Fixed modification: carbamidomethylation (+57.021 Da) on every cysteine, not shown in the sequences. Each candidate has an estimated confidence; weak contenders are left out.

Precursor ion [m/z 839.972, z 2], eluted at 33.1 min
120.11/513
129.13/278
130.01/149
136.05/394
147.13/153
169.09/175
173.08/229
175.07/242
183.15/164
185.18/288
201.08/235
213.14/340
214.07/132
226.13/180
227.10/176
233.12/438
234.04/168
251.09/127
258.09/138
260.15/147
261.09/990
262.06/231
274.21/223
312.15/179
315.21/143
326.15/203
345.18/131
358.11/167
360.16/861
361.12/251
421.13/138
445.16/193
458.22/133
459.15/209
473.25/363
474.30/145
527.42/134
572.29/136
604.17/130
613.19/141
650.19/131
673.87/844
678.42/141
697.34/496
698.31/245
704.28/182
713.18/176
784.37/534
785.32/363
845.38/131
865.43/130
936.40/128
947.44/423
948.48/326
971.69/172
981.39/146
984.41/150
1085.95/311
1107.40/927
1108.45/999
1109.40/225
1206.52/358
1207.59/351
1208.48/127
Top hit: FLVLVCYSPAALAVR, very high, 99%
PTMs: only the fixed ones; Theoretical neutral mass: 1677.9276 Da; Share of listed intensity explained: 44%; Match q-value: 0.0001
Annotation: 136.05 (Y immonium) | 175.07 (y1) | 233.12 (a2) | 261.09 (b2) | 274.21 (y2) | 345.18 (y3) | 360.16 (b3) | 361.12 (b3 iso1) | 445.16 (a4) | 458.22 (y4) | 473.25 (b4) | 572.29 (b5) | 697.34 (y7) | 698.31 (y7 iso1) | 704.28 (a6) | 784.37 (y8) | 947.44 (y9) | 948.48 (y9 iso1) | 1107.40 (y10) | 1206.52 (y11)

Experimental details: Species in the dataset: Drosophila melanogaster and Homo sapiens. Sample conditions: strain: S2. Protease: trypsin. Acquired on Orbitrap Fusion. Fragment tolerance: 0.5 m/z.